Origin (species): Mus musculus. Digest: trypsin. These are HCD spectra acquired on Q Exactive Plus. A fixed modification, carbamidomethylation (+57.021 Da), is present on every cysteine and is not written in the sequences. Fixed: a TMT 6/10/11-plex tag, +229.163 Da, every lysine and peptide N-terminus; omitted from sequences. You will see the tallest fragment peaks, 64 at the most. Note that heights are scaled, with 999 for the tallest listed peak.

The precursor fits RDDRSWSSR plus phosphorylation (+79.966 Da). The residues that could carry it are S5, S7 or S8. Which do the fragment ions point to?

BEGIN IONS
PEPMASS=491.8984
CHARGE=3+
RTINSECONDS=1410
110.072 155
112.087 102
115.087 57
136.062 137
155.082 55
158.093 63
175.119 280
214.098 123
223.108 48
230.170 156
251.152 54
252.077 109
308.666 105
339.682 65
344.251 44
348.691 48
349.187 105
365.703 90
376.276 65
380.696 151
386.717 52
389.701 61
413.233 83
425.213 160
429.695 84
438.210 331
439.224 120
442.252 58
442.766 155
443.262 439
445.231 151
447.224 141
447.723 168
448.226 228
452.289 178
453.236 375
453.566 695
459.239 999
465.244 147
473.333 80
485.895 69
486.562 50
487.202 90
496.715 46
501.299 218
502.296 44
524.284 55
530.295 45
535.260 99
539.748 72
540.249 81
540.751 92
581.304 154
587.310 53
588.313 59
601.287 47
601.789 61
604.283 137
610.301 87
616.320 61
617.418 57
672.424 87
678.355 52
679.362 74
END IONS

The ion evidence from y3 at 349.187 and y4 at 535.260 matches a modified S5 and not a modification on S7. Looking at y3 at 349.187 and y4 at 535.260, the match is with S5, not with S8. The modification resides on S5; written in full, RDDRS[+79.9663]WSSR.

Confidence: highly likely, 85%
Other possibilities: RDDRSWSS[+79.9663]R [less likely, 10%]
Annotation for the leading candidate: imm. R-NH3 112.087, y1-NH3 158.093, y1 175.119, whole tag 230.170, b2²⁺ 251.152, b3²⁺ 308.666, y3 349.187, y6-H3PO4²⁺ 380.696, b4²⁺ 386.717, y7-H3PO4²⁺ 438.210, parent-H3PO4³⁺ 459.239, parent-H2O³⁺ 485.895, y7²⁺ 487.202, b2 501.299, y4 535.260, y5-H3PO4 604.283, b3 616.320